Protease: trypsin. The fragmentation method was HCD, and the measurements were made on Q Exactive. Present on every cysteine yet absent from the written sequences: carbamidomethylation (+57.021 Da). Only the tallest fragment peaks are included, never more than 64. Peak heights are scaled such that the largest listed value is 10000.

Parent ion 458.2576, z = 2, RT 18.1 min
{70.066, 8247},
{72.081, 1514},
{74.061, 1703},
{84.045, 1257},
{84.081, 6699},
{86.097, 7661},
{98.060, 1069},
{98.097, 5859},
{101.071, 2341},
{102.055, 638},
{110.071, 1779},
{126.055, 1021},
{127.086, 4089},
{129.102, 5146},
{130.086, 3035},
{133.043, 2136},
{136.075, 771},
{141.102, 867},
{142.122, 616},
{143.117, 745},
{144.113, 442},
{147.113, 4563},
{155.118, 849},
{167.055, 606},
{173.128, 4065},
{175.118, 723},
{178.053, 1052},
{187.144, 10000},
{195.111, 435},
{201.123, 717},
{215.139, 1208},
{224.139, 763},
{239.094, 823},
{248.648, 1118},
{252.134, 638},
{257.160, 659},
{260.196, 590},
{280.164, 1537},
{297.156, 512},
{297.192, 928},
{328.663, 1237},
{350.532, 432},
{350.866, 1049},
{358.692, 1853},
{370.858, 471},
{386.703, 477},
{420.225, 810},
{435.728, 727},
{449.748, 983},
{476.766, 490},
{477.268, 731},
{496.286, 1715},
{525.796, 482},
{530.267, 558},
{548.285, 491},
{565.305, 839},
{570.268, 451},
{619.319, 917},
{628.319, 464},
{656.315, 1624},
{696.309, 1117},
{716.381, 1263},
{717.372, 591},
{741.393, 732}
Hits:
* KAPCAQIK: 85%
* something unlisted: 15%
Mods: only the fixed ones | Chemical formula: C39H70N12O11S | Calculated monoisotopic mass: 914.5008 Da | Precursor mass error: -0.1 ppm | Intensity explained: 48% | Bonds covered: 4 of 7 | Residues the ladder does not order: K1-A2, C4-Q6
Identified fragments: P immonium at 70.066, Q-NH3 immonium at 84.045, K-NH3 immonium at 84.081, L/I immonium at 86.097, Q immonium at 101.071, y1-H2O+ at 129.102, y1-NH3+ at 130.086, C(cam) immonium at 133.043, y1+ at 147.113, y2+ at 260.196, b3-NH3+ at 280.164, b3+ at 297.192, b6++ at 328.663, y6++ at 358.692, precursor-NH3++ at 449.748, internal PCAQI at 570.268, y5+ at 619.319, a6+ at 628.319, b6+ at 656.315, y6+ at 716.381